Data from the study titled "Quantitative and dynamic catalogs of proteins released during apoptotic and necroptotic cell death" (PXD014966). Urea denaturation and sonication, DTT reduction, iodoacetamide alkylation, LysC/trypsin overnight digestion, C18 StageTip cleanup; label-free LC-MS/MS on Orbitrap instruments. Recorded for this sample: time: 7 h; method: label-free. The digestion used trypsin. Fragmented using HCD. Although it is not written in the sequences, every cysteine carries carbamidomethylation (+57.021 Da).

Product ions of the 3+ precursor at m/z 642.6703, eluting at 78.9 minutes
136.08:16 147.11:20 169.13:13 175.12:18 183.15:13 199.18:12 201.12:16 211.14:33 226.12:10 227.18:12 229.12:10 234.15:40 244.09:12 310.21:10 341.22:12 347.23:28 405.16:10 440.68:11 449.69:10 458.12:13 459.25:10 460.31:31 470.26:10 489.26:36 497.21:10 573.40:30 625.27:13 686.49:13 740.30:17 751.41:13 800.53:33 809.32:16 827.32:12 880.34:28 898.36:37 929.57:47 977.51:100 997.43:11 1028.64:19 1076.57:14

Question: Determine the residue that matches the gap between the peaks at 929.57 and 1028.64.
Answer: Observed 99.07, residue mass 99.07, matched to valine (V).

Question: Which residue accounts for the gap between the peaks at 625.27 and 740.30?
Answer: gap=115.03; residue=aspartate (D); residue mass=115.03

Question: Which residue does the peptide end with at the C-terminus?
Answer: K = lysine.

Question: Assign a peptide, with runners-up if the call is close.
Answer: SNHSAQDSAVENLLLLSK 0.99

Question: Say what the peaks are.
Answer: 929.57 [y8]; 234.15 [y2]; 898.36 [b9]; 800.53 [y7]; 460.31 [y4]; 573.40 [y5]; 347.23 [y3]; 147.11 [y1]; 1028.64 [y9]; 740.30 [b7]; 201.12 [internal LS]; 809.32 [b8-H2O]; 625.27 [b6]; 686.49 [y6]; 827.32 [b8]; 199.18 [internal LL-CO]; 227.18 [internal LL]; 244.09 [internal QD]; 341.22 [internal NLL]; 997.43 [b10]; 440.68 [b9-H2O²⁺]; 449.69 [b9²⁺]; 470.26 [internal ENLL]; 229.12 [internal VE]; 405.16 [b8-H2O²⁺]; 497.21 [b5]

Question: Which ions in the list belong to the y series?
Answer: y1, y2, y3, y4, y5, y6, y7, y8 and y9.

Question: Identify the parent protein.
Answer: DNA-binding protein Ikaros (IKZF1, Q13422), residues 361 to 378.

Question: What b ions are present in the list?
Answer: b5, b6, b7, b8, b9 and b10.

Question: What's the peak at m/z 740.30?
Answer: What appears at m/z 740.30 is b7, namely the first 7 residues (SNHSAQD), charge 1+.